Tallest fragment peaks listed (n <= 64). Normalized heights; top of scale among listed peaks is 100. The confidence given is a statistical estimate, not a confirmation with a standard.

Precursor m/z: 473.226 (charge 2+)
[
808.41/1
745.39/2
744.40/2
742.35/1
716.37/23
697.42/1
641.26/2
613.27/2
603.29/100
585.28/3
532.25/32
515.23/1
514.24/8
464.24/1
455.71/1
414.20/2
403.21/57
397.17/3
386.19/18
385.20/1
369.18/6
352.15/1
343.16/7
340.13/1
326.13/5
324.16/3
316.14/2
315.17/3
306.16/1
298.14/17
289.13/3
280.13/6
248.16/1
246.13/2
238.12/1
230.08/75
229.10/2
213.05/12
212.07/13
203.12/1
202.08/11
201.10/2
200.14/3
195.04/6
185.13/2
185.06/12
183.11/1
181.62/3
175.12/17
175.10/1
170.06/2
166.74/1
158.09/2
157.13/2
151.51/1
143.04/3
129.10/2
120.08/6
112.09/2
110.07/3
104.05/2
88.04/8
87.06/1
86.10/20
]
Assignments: 175.12 y1, 306.16 y2, 403.21 y3, 532.25 y4, 603.29 y5, 716.37 y6, 230.08 b2, 343.16 b3, 414.20 b4, 158.09 y1-NH3, 289.13 y2-NH3, 385.20 y3-H2O, 386.19 y3-NH3, 514.24 y4-H2O, 515.23 y4-NH3, 585.28 y5-H2O, 212.07 b2-H2O, 213.05 b2-NH3, 326.13 b3-NH3, 397.17 b4-NH3, 88.04 a1, 202.08 a2, 315.17 a3, 157.13 internal-IA-CO, 185.13 internal-IA, 201.10 internal-PM-CO, 229.10 internal-PM, 280.13 internal-AEP-H2O, 298.14 internal-AEP, 86.10 immonium L/I, 87.06 immonium N, 104.05 immonium M, 112.09 immonium R-NH3
Sequence: DNIAEPMR
Probability: 99%
PTMs: none; Formula: C38H64N12O14S; Share of listed intensity explained: 86%

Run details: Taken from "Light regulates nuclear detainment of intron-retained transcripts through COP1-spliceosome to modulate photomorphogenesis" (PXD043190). The sample comes from Arabidopsis thaliana. The sample: genotype: DCS1 overexpression (YFP tag); treatment: immunoprecipitation bait DCS1 (YFP tag). Proteins were proteolysed with trypsin. Data were collected with HCD fragmentation on Orbitrap Fusion.